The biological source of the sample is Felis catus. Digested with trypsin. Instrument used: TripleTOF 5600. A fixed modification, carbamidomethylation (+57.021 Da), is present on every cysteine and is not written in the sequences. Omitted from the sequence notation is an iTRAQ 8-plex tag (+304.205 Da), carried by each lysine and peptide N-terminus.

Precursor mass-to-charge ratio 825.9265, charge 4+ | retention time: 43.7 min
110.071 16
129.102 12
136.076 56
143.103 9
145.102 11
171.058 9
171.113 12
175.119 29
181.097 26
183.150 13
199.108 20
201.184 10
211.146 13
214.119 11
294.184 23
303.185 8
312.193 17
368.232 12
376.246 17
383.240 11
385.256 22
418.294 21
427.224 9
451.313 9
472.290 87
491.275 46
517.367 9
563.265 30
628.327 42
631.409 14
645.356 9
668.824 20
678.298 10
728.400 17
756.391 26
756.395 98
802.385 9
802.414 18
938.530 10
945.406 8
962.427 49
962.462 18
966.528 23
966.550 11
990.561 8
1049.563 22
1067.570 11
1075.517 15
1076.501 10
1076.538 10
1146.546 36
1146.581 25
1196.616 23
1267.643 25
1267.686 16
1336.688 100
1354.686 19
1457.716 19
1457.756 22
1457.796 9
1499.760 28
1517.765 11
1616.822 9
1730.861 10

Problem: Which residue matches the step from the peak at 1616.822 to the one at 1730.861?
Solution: Observed 114.039, residue mass 114.043, matched to asparagine (N).

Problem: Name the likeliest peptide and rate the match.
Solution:
1. ADHQPLTEASYVNLPTIALCNTDSPLR (high)

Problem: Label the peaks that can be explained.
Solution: H immonium (110.071); Y immonium (136.076); int. PT-CO (171.113); y1 (175.119); int. PT-H2O (181.097); int. PT (199.108); int. VN (214.119); int. PLT (312.193); y3-NH3 (368.232); b1 (376.246); y3 (385.256); b5++ (427.224); y4 (472.290); b2 (491.275); b3 (628.327); a4 (728.400); b4 (756.395); y7 (802.414); a6 (938.530); y8-NH3 (945.406); y8 (962.427); b6 (966.528); b7-H2O (1049.563); b7 (1067.570); y9 (1075.517); y10 (1146.546); b8 (1196.616); b9 (1267.643); b10-H2O (1336.688); b10 (1354.686); y13 (1457.756); b11-H2O (1499.760); b11 (1517.765); b12 (1616.822); b13 (1730.861)

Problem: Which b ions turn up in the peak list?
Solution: b1, b2, b3, b4, b5, b6, b7, b8, b9, b10, b11, b12 and b13.